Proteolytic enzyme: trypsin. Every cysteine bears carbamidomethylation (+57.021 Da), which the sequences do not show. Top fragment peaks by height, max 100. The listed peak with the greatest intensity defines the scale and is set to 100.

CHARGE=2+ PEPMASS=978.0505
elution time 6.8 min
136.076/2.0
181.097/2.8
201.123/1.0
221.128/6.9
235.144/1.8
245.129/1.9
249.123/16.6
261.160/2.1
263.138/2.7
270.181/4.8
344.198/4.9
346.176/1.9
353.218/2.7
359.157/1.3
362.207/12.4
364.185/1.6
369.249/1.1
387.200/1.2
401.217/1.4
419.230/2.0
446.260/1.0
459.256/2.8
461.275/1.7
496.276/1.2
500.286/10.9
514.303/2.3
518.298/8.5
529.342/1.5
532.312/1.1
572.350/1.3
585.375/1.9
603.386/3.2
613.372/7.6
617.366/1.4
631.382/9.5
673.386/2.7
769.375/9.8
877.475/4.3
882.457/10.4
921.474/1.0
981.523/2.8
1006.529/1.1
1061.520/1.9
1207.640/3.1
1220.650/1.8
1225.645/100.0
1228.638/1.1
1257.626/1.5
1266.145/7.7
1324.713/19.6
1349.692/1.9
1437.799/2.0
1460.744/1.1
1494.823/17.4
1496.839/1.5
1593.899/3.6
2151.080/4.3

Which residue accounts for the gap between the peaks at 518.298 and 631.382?
Here the gap is 113.084, a match for leucine or isoleucine (L/I) with its residue mass of 113.084.

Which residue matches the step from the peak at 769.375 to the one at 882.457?
The two peaks differ by 113.082; this matches leucine or isoleucine (L/I), residue mass 113.084.

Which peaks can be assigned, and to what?
a2 221.128; internal-PF 245.129; b2 249.123; internal-FI 261.160; internal-IVG 270.181; b3-H2O 344.198; b3 362.207; internal-VGLV 369.249; b4 461.275; y4 496.276; b5-H2O 500.286; internal-PFVIG 514.303; b5 518.298; a6 603.386; b6-H2O 613.372; b6 631.382; y7 769.375; y8 882.457; y9 981.523; y11-H2O 1207.640; y11 1225.645; y12 1324.713; y13 1437.799; y14 1494.823; y15 1593.899

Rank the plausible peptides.
TFIVGLVPFVIGSETTFK
How sure: near certain, 99%
Next best: none close

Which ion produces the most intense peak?
What appears at m/z 1225.645 is y11, namely the last 11 residues (PFVIGSETTFK), charge 1+.

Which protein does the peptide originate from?
Hydrogenase biosynthesis protein HydD (hydD, A0A0J8H6N2, Helicobacter pylori), residues 115 to 132 (shared; other genes: 15).

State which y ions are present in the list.
y4, y7, y8, y9, y11, y12, y13, y14 and y15.